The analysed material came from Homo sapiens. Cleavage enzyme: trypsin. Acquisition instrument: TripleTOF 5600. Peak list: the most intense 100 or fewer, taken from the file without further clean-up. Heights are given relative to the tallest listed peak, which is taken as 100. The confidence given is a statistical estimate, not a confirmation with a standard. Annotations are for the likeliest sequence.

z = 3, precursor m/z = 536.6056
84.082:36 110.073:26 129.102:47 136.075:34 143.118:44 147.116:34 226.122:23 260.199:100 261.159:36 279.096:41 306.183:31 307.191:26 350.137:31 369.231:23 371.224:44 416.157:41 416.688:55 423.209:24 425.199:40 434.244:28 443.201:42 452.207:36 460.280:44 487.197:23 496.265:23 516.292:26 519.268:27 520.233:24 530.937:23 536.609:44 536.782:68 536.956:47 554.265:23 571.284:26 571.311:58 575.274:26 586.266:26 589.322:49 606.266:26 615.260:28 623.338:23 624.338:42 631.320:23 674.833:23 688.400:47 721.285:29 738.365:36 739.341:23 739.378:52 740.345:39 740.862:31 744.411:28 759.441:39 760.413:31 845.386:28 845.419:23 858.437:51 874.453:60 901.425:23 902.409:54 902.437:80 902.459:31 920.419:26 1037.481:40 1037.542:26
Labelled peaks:
m/z 260.20: y2
m/z 874.45: y8
m/z 571.31: y5-H2O
m/z 416.69: b7-NH3²⁺
m/z 902.41: b8-H2O
m/z 589.32: y5
m/z 688.40: y6
m/z 129.10: y1-H2O
m/z 460.28: y4
m/z 536.61: precursor³⁺
m/z 371.22: y3-H2O
m/z 416.16: HYD internal
m/z 425.20: b7²⁺
m/z 740.35: y13²⁺
m/z 759.44: y7
m/z 452.21: b8-NH3²⁺
m/z 84.08: K-NH3 immonium
m/z 147.12: y1
m/z 136.08: Y immonium
m/z 350.14: YDA internal
m/z 434.24: b4
m/z 519.27: y9²⁺
m/z 110.07: H immonium
m/z 920.42: b8
m/z 554.27: b5-NH3
m/z 487.20: AHYD internal
m/z 530.94: precursor-NH3³⁺
Best hit: KFSAHYDAVEAELK - 0.99
PTMs: none | Formula: C73H110N18O23 | Monoisotopic mass: 1606.7991 Da | Precursor error: -2.6 ppm | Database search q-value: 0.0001 | Source protein: Protein FAM50A (FAM50A, Q14320) | Taxon: Homo sapiens | Precursor neutral mass: 1606.795 Da